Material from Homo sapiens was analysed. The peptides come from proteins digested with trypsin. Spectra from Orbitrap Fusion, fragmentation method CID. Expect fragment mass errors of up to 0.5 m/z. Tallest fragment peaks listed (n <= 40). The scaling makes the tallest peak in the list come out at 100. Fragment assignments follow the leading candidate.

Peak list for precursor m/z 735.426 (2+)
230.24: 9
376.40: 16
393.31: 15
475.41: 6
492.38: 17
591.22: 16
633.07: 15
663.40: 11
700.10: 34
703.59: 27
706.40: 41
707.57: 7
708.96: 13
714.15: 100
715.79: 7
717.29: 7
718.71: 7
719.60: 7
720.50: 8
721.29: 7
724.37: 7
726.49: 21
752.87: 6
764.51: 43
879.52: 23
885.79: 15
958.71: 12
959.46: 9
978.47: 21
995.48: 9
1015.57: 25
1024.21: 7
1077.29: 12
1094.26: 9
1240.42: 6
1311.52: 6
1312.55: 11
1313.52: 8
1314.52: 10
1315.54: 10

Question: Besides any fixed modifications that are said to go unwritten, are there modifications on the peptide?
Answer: Yes, list a TMT 6/10/11-plex tag on the N-terminus and a TMT 6/10/11-plex tag on K9.

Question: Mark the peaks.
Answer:
376.40	y1
393.31	b1
475.41	y2
492.38	b2
591.22	b3
663.40	y4
706.40	b4
707.57	b4 isotope
726.49	prec-H2O++
764.51	y5
879.52	y6
978.47	y7
995.48	b7

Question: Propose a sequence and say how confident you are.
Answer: (+229.16)-YVVDTGMVK(+229.16) [very strong]

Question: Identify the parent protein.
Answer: ATP-dependent RNA helicase DHX33 (DHX33, Q9H6R0), residues 368 to 376.